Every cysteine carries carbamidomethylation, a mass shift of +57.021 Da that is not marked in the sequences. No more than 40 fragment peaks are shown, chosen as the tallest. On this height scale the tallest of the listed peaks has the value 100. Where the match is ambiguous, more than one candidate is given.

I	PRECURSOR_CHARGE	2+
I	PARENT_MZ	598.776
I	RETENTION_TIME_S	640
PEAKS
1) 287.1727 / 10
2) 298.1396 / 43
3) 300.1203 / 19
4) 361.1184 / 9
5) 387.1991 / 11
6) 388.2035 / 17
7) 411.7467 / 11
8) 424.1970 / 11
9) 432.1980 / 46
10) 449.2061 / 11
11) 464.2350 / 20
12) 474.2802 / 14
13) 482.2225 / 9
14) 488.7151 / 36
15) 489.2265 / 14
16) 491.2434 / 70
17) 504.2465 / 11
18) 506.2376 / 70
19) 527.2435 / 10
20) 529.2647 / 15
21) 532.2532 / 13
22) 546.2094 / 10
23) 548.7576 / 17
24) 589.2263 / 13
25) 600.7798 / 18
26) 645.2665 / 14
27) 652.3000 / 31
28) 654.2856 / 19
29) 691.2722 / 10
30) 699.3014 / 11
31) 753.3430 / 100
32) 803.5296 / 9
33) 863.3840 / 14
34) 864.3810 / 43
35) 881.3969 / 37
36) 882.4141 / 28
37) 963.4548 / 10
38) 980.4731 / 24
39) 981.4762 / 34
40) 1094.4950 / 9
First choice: DTVQTGMDTTK (confident, 99%)
Mods: none
Chemical formula: C47H81N13O21S
Monoisotopic mass: 1195.5391 Da
Matched intensity: 43%
Peaks accounted for: 298.1396 y5++ | 432.1980 y8-H2O++ | 464.2350 y4+ | 482.2225 y9-NH3++ | 527.2435 b5-H2O+ | 532.2532 y10-H2O++ | 652.3000 y6+ | 753.3430 y7+ | 863.3840 y8-H2O+ | 864.3810 y8-NH3+ | 881.3969 y8+ | 963.4548 y9-NH3+ | 980.4731 y9+

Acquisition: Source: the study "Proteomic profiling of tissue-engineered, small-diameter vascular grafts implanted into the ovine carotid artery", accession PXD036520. This sample is of Ovis aries origin. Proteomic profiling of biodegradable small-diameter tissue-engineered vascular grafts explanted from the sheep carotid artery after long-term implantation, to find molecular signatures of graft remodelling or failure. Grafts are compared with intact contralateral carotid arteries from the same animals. Protease used: trypsin. The measurements were made on timsTOF Pro.